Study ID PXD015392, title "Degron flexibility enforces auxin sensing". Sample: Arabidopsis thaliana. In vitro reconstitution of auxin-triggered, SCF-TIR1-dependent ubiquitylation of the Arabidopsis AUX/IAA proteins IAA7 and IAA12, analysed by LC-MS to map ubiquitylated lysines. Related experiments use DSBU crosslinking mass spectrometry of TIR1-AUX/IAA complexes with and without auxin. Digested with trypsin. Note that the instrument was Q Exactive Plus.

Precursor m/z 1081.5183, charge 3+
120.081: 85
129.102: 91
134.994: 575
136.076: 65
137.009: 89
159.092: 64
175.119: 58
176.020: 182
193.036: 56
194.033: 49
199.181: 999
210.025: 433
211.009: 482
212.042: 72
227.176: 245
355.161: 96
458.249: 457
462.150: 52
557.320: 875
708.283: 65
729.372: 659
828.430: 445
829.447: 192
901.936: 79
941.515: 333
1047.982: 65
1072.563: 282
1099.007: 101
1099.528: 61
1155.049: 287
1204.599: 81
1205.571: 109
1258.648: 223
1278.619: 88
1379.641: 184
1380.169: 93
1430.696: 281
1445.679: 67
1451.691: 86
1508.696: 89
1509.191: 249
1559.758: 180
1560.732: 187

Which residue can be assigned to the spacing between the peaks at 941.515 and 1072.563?
The residue matching the gap of 131.048 is methionine (M), residue mass 131.040.

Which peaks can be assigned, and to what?
a2 = 199.181 | y4 = 557.320 | y6 = 729.372 | y3 = 458.249 | y7 = 828.430 | y8 = 941.515 | y19^2 = 1155.049 | y9 = 1072.563 | y12 = 1430.696 | y26^2 iso1 = 1509.191 | b2 = 227.176 | y10 = 1258.648 | y13 = 1559.758 | y26^2 = 1508.696 | Imm-F = 120.081 | y20^2 = 1204.599 | y15^2 = 901.936 | Imm-Y = 136.076 | y17^2 = 1047.982 | Imm-W = 159.092 | y1 = 175.119

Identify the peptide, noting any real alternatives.
LLDGSSDFVLTYEDKEGDWMLVGDVPWR (near certain)

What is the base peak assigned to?
Ion: a2. m/z: 199.181. Corresponds to the first 2 residues (LL), charge 1+, minus CO.

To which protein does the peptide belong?
Auxin-responsive protein IAA12 (IAA12, Q38830), residues 176 to 203 (shared; other genes: 3).

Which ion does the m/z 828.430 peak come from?
Identity of m/z 828.430: y7 - the last 7 residues (VGDVPWR), charge 1+.

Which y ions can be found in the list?
y1, y3, y4, y6, y7, y8, y9, y10, y12, y13, y15, y17, y19, y20 and y26.